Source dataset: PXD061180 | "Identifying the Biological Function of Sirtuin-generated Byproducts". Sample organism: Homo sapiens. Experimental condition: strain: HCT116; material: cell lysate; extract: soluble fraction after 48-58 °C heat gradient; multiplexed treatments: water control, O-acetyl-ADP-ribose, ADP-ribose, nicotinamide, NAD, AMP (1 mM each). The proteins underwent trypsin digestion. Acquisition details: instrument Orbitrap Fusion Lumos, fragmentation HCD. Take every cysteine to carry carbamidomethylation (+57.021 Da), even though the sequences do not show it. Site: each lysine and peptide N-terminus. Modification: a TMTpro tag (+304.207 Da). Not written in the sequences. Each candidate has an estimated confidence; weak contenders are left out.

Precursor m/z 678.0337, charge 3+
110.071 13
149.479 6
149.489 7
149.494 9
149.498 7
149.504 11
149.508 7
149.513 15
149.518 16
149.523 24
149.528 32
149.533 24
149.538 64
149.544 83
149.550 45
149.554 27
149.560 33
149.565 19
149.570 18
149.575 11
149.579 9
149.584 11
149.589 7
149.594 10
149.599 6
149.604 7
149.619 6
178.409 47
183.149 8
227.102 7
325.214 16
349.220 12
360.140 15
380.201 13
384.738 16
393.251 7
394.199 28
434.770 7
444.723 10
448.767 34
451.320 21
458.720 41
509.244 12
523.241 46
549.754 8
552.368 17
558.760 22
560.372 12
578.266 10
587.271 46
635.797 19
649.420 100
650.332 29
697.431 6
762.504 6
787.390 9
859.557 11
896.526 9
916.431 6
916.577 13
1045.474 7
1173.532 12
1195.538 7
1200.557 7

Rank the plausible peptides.
TEDHEEAGPLPTK, 99%

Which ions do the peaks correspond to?
Imm-H = 110.071, y3^2 = 325.214, b4^2 = 394.199, y1 = 451.320, b5^2 = 458.720, b6^2 = 523.241, b7-H2O^2 = 549.754, y2 = 552.368, b7^2 = 558.760, b8-H2O^2 = 578.266, b8^2 = 587.271, b9^2 = 635.797, y3 = 649.420, b3 = 650.332, y4 = 762.504, b4 = 787.390, y5 = 859.557, b5 = 916.431, y6 = 916.577, b6 = 1045.474, b8 = 1173.532

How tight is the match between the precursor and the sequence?
Expected m/z 678.0329; deviation +1.1 ppm.

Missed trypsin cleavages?
No, none.

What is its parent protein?
Transmembrane protein 59 (TMEM59, Q9BXS4), residues 303 to 315.